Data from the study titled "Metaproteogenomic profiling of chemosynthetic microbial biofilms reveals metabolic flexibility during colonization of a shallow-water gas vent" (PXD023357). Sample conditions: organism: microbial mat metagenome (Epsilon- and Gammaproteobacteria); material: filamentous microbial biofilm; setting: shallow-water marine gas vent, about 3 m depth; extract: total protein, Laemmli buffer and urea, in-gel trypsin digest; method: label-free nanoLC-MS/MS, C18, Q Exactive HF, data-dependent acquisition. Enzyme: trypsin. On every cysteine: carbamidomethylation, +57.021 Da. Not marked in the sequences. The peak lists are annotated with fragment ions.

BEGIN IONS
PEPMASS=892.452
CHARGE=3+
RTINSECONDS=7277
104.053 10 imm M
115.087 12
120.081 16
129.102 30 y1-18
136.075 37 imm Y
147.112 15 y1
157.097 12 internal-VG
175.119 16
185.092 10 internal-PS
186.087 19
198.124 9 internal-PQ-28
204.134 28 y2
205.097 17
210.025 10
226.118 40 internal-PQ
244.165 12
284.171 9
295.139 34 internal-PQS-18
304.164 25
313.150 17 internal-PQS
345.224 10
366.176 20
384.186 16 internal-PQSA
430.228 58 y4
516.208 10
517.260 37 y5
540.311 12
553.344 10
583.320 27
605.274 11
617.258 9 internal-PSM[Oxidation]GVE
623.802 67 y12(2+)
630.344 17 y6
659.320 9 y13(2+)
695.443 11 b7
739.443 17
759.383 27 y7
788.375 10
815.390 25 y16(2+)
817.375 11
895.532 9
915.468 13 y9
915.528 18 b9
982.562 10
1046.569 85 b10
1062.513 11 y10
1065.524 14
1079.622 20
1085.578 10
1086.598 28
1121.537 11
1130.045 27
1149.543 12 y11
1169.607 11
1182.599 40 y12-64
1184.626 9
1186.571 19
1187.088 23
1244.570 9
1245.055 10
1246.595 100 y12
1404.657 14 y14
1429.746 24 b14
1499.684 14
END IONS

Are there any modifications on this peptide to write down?
Yes, as follows: oxidation on M17.

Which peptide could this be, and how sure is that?
KITVGPVGYMPQSAPSM[Oxidation]GVELSPEGK (0.99)

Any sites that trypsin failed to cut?
1 missed, following K1.

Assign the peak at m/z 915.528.
The peak at m/z 915.528 is b9: the first 9 residues (KITVGPVGY), charge 1+.

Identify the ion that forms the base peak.
The peak at m/z 1246.595 is the ion y12, which here means the last 12 residues (PSMGVELSPEGK), charge 1+.